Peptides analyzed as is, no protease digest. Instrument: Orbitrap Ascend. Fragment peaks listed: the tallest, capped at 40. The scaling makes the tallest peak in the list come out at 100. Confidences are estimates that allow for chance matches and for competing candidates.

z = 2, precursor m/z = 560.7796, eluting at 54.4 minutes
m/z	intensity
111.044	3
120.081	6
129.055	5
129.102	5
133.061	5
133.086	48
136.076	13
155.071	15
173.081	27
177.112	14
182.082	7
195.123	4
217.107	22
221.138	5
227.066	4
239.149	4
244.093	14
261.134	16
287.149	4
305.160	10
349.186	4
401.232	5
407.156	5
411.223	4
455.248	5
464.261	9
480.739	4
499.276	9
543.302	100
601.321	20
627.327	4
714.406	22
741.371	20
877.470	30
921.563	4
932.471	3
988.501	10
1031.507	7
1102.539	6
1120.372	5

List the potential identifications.
DQYLHRFAA, secure, 99%

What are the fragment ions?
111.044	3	unassigned
120.081	6	imm F
129.055	5	unassigned
129.102	5	unassigned
133.061	5	unassigned
133.086	48	unassigned
136.076	13	imm Y
155.071	15	unassigned
173.081	27	unassigned
177.112	14	unassigned
182.082	7	unassigned
195.123	4	unassigned
217.107	22	unassigned
221.138	5	unassigned
227.066	4	b2-17
239.149	4	unassigned
244.093	14	b2
261.134	16	unassigned
287.149	4	unassigned
305.160	10	unassigned
349.186	4	unassigned
401.232	5	unassigned
407.156	5	b3
411.223	4	unassigned
455.248	5	unassigned
464.261	9	y4
480.739	4	b7^2
499.276	9	unassigned
543.302	100	unassigned
601.321	20	y5
627.327	4	unassigned
714.406	22	y6
741.371	20	unassigned
877.470	30	y7
921.563	4	unassigned
932.471	3	unassigned
988.501	10	y8-17
1031.507	7	b8
1102.539	6	unassigned
1120.372	5	unassigned

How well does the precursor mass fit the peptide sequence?
The m/z should be 560.7803 in theory, so the error is -1.3 ppm.

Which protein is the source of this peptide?
Glucose-6-phosphate isomerase (GPI, P06744), residues 342 to 350.

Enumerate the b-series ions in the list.
b2, b3, b7 and b8.